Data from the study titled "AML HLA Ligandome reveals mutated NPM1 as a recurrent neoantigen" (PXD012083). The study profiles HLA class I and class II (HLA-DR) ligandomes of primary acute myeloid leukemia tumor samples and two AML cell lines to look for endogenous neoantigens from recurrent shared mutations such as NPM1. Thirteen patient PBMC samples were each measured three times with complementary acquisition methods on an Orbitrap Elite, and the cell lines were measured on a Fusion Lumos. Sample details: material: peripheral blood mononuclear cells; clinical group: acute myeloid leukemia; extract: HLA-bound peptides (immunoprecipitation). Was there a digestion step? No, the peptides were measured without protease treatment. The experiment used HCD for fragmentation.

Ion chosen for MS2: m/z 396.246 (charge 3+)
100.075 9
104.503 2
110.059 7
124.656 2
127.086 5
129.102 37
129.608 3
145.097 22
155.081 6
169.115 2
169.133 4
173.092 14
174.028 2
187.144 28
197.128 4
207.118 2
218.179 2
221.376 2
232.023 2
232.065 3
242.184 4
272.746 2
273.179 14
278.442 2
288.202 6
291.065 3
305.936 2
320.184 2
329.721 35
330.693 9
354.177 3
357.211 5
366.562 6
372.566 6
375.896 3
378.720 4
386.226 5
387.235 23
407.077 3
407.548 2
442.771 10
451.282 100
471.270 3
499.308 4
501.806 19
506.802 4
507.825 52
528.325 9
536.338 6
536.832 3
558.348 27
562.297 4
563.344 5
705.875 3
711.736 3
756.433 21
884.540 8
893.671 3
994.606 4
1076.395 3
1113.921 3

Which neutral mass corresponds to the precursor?
1185.716 Da = 3 × (m/z − 1.00728).

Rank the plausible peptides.
ATLKDITRRL
Probability correct: 0.99

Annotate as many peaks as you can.
y7++	451.282
y8++	507.825
y5++	329.721
y9++	558.348
y6++	387.235
a2+	145.097
y6-NH3+	756.433
y4++	273.179
b2+	173.092
y7-NH3++	442.771
b9++	528.325
b2-H2O+	155.081
y2+	288.202
y9+++	372.566
internal LKD	357.211
internal LK	242.184
y6-NH3++	378.720
y8-NH3++	499.308